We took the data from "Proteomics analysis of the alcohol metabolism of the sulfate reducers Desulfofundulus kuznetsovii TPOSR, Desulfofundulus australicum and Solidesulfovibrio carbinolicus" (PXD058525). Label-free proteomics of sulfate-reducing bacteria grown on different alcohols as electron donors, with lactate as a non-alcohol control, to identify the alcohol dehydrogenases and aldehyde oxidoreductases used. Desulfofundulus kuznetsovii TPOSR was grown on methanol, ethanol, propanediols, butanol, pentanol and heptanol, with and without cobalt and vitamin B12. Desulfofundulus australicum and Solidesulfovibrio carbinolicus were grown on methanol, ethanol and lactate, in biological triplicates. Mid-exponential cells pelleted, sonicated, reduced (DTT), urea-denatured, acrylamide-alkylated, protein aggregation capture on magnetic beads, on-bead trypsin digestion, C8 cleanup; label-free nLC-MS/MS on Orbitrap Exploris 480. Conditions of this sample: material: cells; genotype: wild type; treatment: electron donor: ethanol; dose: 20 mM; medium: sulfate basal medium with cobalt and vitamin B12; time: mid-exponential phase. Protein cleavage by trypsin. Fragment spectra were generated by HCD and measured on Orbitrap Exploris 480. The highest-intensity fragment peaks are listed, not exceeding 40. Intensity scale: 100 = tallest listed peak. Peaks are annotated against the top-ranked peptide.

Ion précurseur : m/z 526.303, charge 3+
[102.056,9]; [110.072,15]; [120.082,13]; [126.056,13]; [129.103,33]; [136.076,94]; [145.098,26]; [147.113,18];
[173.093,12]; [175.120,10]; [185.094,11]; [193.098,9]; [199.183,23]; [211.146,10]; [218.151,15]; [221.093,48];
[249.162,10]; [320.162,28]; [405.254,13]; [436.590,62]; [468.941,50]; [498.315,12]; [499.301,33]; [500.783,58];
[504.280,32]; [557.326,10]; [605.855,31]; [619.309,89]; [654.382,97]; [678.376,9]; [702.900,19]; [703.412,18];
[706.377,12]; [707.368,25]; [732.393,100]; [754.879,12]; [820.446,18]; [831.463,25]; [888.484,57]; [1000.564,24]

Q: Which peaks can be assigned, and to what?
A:
175.120	y1
499.301	y4
1000.564	y8
500.783	y8 2+
557.326	y9 2+
605.855	y10 2+
654.382	y11 2+
436.590	y11 3+
702.900	y12 2+
468.941	y12 3+
173.093	b2
145.098	a2
405.254	int. PPPL
102.056	immonium E
120.082	immonium F

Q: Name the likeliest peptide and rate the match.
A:
  TAPPPLPFEKPQVR (0.99)
Probable co-eluting peptide: YGVLDVETR, charge 2, m/z 526.28; its peaks: b2 221.093, b3 320.162, y4 504.280, y5 619.309, y6 732.393, y7 831.463, y8 888.484